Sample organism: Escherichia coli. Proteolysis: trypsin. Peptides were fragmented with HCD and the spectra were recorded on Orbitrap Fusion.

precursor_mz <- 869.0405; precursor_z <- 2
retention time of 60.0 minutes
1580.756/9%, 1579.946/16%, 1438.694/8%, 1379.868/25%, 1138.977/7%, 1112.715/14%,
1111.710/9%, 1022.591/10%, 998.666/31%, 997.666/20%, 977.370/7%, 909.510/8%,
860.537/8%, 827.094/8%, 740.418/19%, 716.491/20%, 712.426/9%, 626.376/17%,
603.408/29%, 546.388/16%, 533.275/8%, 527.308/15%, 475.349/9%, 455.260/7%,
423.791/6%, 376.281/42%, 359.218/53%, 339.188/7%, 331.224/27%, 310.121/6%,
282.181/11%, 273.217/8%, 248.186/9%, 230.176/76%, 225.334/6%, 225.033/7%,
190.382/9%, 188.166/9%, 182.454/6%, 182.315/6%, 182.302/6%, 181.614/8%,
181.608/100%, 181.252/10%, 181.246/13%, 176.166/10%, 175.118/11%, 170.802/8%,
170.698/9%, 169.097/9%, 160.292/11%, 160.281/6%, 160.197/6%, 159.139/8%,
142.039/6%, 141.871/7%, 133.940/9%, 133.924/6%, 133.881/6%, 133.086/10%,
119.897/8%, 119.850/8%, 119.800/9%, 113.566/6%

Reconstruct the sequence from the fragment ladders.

A precursor at m/z 869.0405 with charge 2+ means a neutral mass of 1736.066 Da.

Here is the y series, read from the C-terminus and starting from water plus a proton (19.018):
y1 376.281: +357.263 = K(+229.16)
y2 475.349: +99.068 = V
y3 546.388: +71.039 = A
y4 603.408: +57.020 = G
y5 716.491: +113.083 = L/I
y 997.666: +281.175 = a stretch of undetermined residues
y 1111.710: +114.044 = N
Gap between the last y ion and the whole peptide (MH+): 625.36 = a stretch of undetermined residues

b ions read from the N-terminal end; the starting point is a proton (1.007):
b1 359.218: +358.211 = E with the terminal +229.16
b3 527.308: +168.090 = tentatively A + P, order unknown
b4 626.376: +99.068 = V
b5 740.418: +114.042 = N

From these steps alone: [+229.1629]-E{168.090}VN{281.175}LGAVK[+229.1629]. L stands for leucine or isoleucine, which have the same mass.

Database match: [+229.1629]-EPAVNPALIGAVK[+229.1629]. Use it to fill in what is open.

168.090 Da is PA, whose residues add up to 168.090.
281.175 Da is PAL, whose residues add up to 281.174.
Peptide mass: 1736.060 Da (calculated).

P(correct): 99%
Peak identities:
a1 331.22
b1 359.22
y1 376.28
y2 475.35
b3 527.31
y3 546.39
y4 603.41
b4 626.38
a5 712.43
y5 716.49
b5 740.42
parent-NH3++ 860.54
y8 997.67
y9 1111.71